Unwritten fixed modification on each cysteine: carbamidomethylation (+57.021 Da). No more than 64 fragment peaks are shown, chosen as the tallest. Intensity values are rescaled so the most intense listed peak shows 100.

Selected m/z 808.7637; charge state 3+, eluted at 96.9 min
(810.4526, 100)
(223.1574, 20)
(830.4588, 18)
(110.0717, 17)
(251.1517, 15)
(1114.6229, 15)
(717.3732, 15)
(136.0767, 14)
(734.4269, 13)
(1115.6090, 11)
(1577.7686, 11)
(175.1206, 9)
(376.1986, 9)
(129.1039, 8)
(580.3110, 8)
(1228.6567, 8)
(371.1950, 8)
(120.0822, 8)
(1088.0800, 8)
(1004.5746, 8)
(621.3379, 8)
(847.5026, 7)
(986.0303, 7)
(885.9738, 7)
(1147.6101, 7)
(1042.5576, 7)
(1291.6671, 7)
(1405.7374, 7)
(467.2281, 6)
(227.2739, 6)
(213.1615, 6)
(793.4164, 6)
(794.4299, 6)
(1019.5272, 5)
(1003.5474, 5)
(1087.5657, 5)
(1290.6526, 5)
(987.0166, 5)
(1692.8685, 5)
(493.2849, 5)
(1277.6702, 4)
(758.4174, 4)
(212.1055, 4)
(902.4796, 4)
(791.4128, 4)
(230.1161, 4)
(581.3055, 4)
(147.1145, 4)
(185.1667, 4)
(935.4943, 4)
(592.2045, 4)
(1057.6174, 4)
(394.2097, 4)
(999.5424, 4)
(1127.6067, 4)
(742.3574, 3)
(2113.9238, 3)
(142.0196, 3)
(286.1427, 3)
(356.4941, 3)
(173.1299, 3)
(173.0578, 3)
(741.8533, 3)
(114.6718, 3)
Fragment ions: 110.0717 (immonium H) | 136.0767 (immonium Y) | 175.1206 (y1) | 223.1574 (a2) | 251.1517 (b2) | 286.1427 (internal LGD) | 371.1950 (internal E[+14.0157]VQ) | 376.1986 (b3-H2O) | 394.2097 (b3) | 467.2281 (y3) | 493.2849 (b4) | 580.3110 (y4) | 621.3379 (b5) | 717.3732 (y5) | 734.4269 (b6) | 830.4588 (y6) | 847.5026 (b7) | 902.4796 (y15 2+) | 1087.5657 (y18 2+) | 1114.6229 (y9) | 1147.6101 (b10) | 1277.6702 (y10) | 1405.7374 (y11) | 1577.7686 (y13)
Ranked matches: {"HIE[+14.0157]VQILGDQYGNILHLYER": "90%"}
Mods: methylation on E3; Elemental formula: C110H170N30O32; Error: +3.9 ppm; Matched intensity: 44%; Source protein: Pyruvate carboxylase, mitochondrial (PC, P11498); Location: 244-263; Species: Homo sapiens; Order taken from the database: H1-I2, G8-D9, G12-I14, Y18-E19

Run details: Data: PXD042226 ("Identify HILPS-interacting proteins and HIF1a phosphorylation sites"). The specimen is from Homo sapiens. The enzyme used for digestion was trypsin. Data were collected with HCD fragmentation on Q Exactive.